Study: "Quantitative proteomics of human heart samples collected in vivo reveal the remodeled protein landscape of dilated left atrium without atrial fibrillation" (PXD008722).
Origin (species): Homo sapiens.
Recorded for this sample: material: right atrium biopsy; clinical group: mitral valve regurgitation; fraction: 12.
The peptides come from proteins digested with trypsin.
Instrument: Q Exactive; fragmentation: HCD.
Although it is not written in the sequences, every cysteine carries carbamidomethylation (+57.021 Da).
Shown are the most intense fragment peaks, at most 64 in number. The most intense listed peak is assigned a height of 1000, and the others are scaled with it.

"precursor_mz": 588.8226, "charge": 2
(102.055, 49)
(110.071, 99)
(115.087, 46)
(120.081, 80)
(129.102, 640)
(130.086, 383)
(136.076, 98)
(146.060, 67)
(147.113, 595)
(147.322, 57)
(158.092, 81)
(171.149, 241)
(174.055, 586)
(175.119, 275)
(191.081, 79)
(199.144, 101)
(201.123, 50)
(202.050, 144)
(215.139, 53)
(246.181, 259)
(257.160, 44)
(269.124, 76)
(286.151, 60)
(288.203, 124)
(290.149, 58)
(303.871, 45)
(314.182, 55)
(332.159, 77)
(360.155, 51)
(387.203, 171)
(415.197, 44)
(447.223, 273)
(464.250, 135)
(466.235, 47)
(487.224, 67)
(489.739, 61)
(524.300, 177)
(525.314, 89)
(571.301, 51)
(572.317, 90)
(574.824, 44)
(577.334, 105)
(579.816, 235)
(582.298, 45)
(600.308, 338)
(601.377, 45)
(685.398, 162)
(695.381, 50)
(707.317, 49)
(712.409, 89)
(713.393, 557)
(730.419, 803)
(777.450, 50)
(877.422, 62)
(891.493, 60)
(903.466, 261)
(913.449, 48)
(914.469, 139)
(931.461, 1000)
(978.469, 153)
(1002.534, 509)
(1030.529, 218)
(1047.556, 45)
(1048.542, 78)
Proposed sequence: ERNSLLW[+31.9898]VK
Posterior probability: 45%
Alternative assignments: ERNSILW[+31.9898]VK 45%
Precursor neutral mass: 1175.631 Da
Peak annotations, assuming the first: 147.113 (y1) | 246.181 (y2) | 464.250 (y3) | 577.334 (y4) | 777.450 (y6) | 891.493 (y7) | 524.300 (y8^2) | 286.151 (b2) | 487.224 (b4) | 600.308 (b5) | 713.393 (b6) | 931.461 (b7) | 466.235 (b7^2) | 1030.529 (b8) | 129.102 (y1-18) | 130.086 (y1-17) | 447.223 (y3-17) | 269.124 (b2-17) | 582.298 (b5-18) | 695.381 (b6-18) | 913.449 (b7-18) | 102.055 (a1) | 572.317 (a5) | 685.398 (a6) | 903.466 (a7) | 1002.534 (a8) | 579.816 (precursor-18^2) | 201.123 (int(SL)) | 332.159 (int(LW[+31.9898]))